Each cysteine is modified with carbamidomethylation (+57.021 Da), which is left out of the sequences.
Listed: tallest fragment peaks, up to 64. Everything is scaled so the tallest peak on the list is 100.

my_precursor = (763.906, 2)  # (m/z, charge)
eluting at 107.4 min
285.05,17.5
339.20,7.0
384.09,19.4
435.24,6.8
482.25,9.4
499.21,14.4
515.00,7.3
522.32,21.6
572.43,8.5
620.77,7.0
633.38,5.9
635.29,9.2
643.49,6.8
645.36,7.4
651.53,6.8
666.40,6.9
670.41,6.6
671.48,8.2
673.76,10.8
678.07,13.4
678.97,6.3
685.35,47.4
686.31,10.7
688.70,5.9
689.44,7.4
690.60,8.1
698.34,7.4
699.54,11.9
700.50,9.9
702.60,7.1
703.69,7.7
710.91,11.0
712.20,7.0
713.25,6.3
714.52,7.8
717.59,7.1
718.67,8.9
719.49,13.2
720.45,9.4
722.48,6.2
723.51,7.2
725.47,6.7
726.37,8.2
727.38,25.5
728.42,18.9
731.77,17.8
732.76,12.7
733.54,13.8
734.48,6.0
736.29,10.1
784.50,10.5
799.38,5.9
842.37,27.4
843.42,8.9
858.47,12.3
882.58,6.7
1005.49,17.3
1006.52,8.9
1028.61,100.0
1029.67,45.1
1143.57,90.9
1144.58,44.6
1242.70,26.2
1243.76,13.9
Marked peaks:
285.05: b_3
384.09: b_4
435.24: y_3
482.25: b_5-NH3
499.21: b_5
515.00: y_8^2+
522.32: y_4
572.43: y_9^2+
685.35: y_5
686.31: y_5 isotope
725.47: b_7-H2O
726.37: b_7-NH3
784.50: y_6
842.37: b_8
843.42: b_8 isotope
1005.49: b_9
1006.52: b_9 isotope
1028.61: y_8
1029.67: y_8 isotope
1143.57: y_9
1144.58: y_9 isotope
1242.70: y_10
1243.76: y_10 isotope
Top candidate: GNLVDPFVYSFIR
Assignment confidence: confident, 99%
Mods: none; Calculated mass: 1525.7929 Da; Bonds covered: 7 of 12; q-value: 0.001; Neutral mass: 1525.797 Da

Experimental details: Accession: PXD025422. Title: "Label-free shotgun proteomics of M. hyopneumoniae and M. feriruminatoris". The study covers Mesomycoplasma hyopneumoniae 232 and Mycoplasma feriruminatoris. The sample: strain: 232; material: cells; medium: Hayflick medium without glucose with 0.5% sodium pyruvate; time: 48 h growth. The digestion used trypsin. Run on LTQ Orbitrap Velos, fragmented with CID. Fragment masses are of low resolution, good to about 0.5 m/z.